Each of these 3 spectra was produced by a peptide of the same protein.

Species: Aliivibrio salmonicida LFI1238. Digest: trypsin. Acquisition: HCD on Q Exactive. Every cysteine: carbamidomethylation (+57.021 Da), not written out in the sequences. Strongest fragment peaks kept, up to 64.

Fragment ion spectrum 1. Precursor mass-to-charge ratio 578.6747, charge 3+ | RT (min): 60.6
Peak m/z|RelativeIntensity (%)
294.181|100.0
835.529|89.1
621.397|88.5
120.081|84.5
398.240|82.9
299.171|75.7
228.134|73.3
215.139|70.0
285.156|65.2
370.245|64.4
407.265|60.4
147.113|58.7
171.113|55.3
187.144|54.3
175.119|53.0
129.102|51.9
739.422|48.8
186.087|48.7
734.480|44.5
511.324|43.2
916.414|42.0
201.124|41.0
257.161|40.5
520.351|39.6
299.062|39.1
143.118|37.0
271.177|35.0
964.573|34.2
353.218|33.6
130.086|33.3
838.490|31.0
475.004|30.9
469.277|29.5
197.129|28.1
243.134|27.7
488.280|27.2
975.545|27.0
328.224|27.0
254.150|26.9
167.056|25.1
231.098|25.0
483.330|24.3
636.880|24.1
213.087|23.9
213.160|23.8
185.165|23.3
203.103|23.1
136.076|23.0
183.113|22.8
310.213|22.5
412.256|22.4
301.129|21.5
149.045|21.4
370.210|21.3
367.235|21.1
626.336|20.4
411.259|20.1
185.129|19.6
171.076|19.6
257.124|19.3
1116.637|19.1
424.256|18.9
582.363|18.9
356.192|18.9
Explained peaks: 147.113 y(1) +K, 294.181 y(2) +F, 407.265 y(3) +L, 520.351 y(4) +L, 621.397 y(5) +T, 734.480 y(6) +L, 835.529 y(7) +T, 964.573 y(8) +E, 171.113 b(2) +LG, 228.134 b(3) +G, 299.171 b(4) +A, 398.240 b(5) +V, 511.324 b(6) +L, 582.363 b(7) +A, 129.102 y(1)-H2O, 130.086 y(1)-NH3, 143.118 a(2), 271.177 a(4), 370.245 a(5), 483.330 a(6), 185.129 int(LA), 185.165 int(VL-CO), 186.087 int(GGA), 187.144 int(TL-CO), 197.129 int(TL-H2O), 203.103 int(TE-CO), 213.087 int(TE-H2O), 213.160 int(VL), 215.139 int(TL), 231.098 int(TE), 285.156 int(GGAV), 310.213 int(LTL-H2O), 328.224 int(LTL), 120.081 Imm-F
Proposed sequence: LGGAVLASTETLTLLFK
Certainty: very strong
Other possibilities: none
Probably mixed in: YHGTGLATDIIEASGQALLHVINSIHR, 5+, precursor 578.11. Ions: 175.119 y(1), 301.129 b(2), 626.336 y(5), 739.422 y(6), 838.490 y(7), 916.414 b(9), 975.545 y(8)

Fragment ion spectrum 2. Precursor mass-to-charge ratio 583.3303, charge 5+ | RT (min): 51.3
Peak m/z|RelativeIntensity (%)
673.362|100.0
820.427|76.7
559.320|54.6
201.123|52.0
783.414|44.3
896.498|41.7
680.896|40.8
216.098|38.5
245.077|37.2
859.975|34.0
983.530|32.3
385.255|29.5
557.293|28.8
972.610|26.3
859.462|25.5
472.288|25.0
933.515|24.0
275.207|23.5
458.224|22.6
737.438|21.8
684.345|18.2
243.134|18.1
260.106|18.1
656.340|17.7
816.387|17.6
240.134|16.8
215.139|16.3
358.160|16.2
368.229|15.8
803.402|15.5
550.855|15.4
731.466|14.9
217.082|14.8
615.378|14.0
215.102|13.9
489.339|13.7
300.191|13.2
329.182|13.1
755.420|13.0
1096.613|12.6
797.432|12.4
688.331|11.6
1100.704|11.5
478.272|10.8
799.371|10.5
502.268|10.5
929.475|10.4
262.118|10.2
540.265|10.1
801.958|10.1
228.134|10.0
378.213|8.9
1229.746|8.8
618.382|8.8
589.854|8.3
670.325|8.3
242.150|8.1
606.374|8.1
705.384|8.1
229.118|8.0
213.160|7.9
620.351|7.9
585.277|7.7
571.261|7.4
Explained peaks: 275.207 y(2) +KK, 489.339 y(4) +TI, 618.382 y(5) +E, 731.466 y(6) +L, 972.610 y(8) +LQ, 1100.704 y(9) +K, 550.855 y(9)++, 1229.746 y(10) +E, 615.378 y(10)++, 680.896 y(11)++ +M, 737.438 y(12)++ +L, 801.958 y(13)++ +E, 201.123 b(2) +SL, 300.191 b(3) +V, 983.530 b(10), 1096.613 b(11) +L, 606.374 y(10)-H2O++, 358.160 int(DEL), 502.268 int(LMEK)
Proposed sequence: SLVIVHGGGYLVDELMEKLQLETIKK
Certainty: very strong
Other possibilities: none
Probably mixed in: TNLEVMQIFNSSPIR, 3+, precursor 583.64. Ions: 216.098 b(2), 329.182 b(3), 385.255 y(3), 458.224 b(4), 472.288 y(4), 557.293 b(5), 559.320 y(5), 673.362 y(6), 688.331 b(6), 816.387 b(7), 820.427 y(7), 929.475 b(8), 933.515 y(8)

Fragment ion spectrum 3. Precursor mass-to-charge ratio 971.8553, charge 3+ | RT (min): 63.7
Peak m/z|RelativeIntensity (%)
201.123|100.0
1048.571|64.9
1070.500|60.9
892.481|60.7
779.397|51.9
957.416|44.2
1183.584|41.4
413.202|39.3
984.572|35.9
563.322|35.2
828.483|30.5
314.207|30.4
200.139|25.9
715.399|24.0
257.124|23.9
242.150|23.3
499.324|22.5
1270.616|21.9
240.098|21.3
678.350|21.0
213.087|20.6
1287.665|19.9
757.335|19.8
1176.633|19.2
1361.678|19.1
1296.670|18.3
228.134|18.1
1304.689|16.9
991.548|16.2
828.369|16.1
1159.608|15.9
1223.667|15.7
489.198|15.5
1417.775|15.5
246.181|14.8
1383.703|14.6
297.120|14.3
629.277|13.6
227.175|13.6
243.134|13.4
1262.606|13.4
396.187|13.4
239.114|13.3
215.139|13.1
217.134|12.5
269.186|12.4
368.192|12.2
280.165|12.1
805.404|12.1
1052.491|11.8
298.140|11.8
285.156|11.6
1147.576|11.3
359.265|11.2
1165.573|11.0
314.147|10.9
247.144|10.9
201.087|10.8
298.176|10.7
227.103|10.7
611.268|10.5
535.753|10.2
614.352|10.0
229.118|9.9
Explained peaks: 246.181 y(2) +VK, 359.265 y(3) +I, 563.322 y(5) +GM(ox), 678.350 y(6) +D, 779.397 y(7) +T, 892.481 y(8) +I, 991.548 y(9) +V, 1048.571 y(10) +G, 1176.633 y(11) +Q, 1304.689 y(12) +Q, 1417.775 y(13) +I, 201.123 b(2) +SL, 314.207 b(3) +I, 1270.616 b(12), 1383.703 b(13) +L, 499.324 y(5)-CH4SO, 614.352 y(6)-CH4SO, 715.399 y(7)-CH4SO, 828.483 y(8)-CH4SO, 984.572 y(10)-CH4SO, 1159.608 y(11)-NH3, 1287.665 y(12)-NH3, 280.165 int(IPS-H2O), 285.156 int(QGV), 298.176 int(IPS), 314.147 int(QQG), 413.202 int(PSLD), 629.277 int(PSLDSE)
Proposed sequence: SLIPSLDSEQAELLIQQGVITDGM(ox)IVK
Certainty: very strong
Other possibilities: none

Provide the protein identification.
Acetylglutamate kinase (argB, B6EMN7).

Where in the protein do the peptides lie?
LGGAVLASTETLTLLFK (14-30), SLVIVHGGGYLVDELMEKLQLETIKK (42-67), SLIPSLDSEQAELLIQQGVITDGMIVK (196-222).

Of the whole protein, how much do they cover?
Residue count: 70 covered of 263 total (27%).